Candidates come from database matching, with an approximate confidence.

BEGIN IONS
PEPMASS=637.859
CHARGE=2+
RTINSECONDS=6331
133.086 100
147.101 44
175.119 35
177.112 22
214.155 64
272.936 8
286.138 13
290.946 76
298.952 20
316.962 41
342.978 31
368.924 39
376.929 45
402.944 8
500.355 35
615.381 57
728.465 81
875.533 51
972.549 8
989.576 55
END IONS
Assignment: DGLNFLDLIVR, probability 99%
Bond coverage: 6 of 10
Peak identities:
  175.12 y1
  500.36 y4
  615.38 y5
  728.47 y6
  875.53 y7
  989.58 y8
  286.14 b3
  972.55 y8-17

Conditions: Conditions of this sample: organism: Homo sapiens (ancient); material: dental calculus; extract: demineralized, SP3 protein extraction. Digestion enzyme: trypsin. Data acquired on Q Exactive.